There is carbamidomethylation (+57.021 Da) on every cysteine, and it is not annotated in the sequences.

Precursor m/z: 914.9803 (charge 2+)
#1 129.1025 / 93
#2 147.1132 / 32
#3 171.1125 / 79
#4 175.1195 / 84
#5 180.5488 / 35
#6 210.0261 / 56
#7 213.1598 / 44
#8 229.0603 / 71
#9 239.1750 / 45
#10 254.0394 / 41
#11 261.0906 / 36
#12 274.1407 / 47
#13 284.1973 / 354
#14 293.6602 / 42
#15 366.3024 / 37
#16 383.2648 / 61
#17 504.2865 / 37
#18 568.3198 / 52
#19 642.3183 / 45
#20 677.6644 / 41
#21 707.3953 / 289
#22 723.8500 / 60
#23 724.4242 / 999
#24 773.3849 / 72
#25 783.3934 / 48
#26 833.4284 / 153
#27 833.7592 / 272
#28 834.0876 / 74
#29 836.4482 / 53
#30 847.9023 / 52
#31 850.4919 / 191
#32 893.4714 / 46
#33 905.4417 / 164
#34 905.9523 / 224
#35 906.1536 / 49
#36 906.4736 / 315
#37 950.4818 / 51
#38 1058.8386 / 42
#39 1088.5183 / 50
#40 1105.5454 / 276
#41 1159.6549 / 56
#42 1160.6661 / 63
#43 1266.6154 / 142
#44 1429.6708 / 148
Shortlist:
* VALVYGQMNEPPGARAR | strong
Mods: none | Chemical formula: C79H129N25O23S | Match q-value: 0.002 | From protein: ATP synthase F(1) complex catalytic subunit beta, mitochondrial (Atp5f1b, P56480) | Residues: 265-281 | Neutral mass: 1827.946 Da
Fragment matches: b2 171.1125, y1 175.1195, internal-LV 213.1598, b3 284.1973, b4 383.2648, y12++ 642.3183, y7-NH3 707.3953, y13++ 723.8500, y7 724.4242, y14++ 773.3849, b15-H2O++ 783.3934, y8-NH3 836.4482, precursor-NH3++ 906.4736, y9-NH3 950.4818, b10-NH3 1088.5183, b10 1105.5454, y12-NH3 1266.6154, y13-NH3 1429.6708

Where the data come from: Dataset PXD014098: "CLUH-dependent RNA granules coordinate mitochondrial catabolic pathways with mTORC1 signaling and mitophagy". Origin (species): Mus musculus. The sample: material: primary hepatocytes; genotype: liver-specific Cluh knockout. Digestion: trypsin. Setup: Q Exactive, HCD.